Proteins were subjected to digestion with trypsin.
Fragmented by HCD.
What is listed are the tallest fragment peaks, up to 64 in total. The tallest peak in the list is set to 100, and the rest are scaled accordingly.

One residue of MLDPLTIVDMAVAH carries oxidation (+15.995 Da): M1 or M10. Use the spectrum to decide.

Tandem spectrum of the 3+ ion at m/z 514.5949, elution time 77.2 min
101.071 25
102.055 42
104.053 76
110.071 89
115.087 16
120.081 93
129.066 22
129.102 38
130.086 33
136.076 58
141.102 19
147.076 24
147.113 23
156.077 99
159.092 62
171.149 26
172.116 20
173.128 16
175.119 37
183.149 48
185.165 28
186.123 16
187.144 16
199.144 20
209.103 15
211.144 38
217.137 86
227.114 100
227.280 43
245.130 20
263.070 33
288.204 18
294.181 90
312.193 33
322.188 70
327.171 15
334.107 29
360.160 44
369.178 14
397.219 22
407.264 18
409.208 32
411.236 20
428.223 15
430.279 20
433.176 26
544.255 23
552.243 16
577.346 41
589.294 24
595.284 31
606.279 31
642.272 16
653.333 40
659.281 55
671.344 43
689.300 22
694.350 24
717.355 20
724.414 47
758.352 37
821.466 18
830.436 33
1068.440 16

A fit to b3 at 360.160, y6 at 659.281 and b6 at 671.344 is obtained with M10 and not with M1. The site is M10: MLDPLTIVDM[+15.9949]AVAH.

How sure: very high, 99%
Explained peaks: 104.05 M immonium, 110.07 H immonium, 156.08 y1, 209.10 y2-H2O, 217.14 a2, 227.11 y2, 245.13 b2, 294.18 internal PLT-H2O, 312.19 internal PLT, 334.11 internal DM[+15.9949]A, 360.16 b3, 397.22 y4, 433.18 internal VDM[+15.9949]A, 544.26 y5, 595.28 y6-CH4SO, 653.33 b6-H2O, 659.28 y6, 671.34 b6, 694.35 y7-CH4SO, 758.35 y7